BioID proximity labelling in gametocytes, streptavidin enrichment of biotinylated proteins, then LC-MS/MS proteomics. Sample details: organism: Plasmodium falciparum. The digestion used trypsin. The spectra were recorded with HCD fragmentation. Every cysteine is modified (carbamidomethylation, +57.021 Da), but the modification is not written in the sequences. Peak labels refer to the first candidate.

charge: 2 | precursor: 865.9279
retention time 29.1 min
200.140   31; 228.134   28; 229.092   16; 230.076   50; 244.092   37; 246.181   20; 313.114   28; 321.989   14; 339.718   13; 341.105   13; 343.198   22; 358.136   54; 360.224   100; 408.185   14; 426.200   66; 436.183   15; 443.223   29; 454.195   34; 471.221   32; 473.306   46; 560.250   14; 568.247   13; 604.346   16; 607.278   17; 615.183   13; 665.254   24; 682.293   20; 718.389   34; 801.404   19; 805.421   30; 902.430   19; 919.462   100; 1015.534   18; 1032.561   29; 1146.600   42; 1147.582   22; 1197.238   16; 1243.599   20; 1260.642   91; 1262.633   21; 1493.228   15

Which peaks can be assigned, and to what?
200.140: internal NI-CO; 228.134: internal NI; 229.092: internal NN; 230.076: internal DN; 244.092: b3; 246.181: y2; 341.105: b4-NH3; 343.198: y3-NH3; 358.136: b4; 360.224: y3; 443.223: a5; 454.195: b5-NH3; 471.221: b5; 473.306: y4; 604.346: y5; 718.389: y6; 805.421: y7; 902.430: y8-NH3; 919.462: y8; 1015.534: y9-NH3; 1032.561: y9; 1146.600: y10; 1243.599: y11-NH3; 1260.642: y11

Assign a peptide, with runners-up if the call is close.
GADNINNINSNMINVK
Match probability: 0.99

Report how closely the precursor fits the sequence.
The deviation from the calculated m/z of 865.9281 is -0.3 ppm.

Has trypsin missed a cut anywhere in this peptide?
No missed sites.

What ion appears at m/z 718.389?
The m/z 718.389 peak is y6, meaning the last 6 residues (NMINVK), charge 1+.

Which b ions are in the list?
b3, b4 and b5.